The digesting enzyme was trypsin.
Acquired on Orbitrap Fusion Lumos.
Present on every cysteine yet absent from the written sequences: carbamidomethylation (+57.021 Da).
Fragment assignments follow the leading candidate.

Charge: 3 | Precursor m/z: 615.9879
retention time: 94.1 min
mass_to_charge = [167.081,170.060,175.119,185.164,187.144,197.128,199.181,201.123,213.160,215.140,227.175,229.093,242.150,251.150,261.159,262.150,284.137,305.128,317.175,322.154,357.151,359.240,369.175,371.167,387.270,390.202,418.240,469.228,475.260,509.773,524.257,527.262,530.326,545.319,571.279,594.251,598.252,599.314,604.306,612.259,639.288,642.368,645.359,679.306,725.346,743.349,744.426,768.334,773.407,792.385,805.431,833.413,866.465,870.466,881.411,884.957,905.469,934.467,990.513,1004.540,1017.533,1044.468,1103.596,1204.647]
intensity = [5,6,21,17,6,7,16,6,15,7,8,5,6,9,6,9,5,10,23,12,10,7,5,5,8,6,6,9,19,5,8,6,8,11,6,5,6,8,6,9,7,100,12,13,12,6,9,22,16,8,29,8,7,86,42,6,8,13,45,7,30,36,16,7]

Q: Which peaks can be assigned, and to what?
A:
- y1, 175.12
- y3, 359.24
- y4, 545.32
- y5, 642.37
- y6, 805.43
- y8, 990.51
- y9, 1103.60
- y10, 1204.65
- b2, 227.18
- b6, 571.28
- b8, 743.35
- b8-H2O, 725.35
- a2, 199.18

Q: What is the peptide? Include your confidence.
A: IIGGDDATLGQYPWIAR
Posterior probability: 0.99

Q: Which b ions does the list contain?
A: b2, b6 and b8.

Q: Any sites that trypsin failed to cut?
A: No missed sites.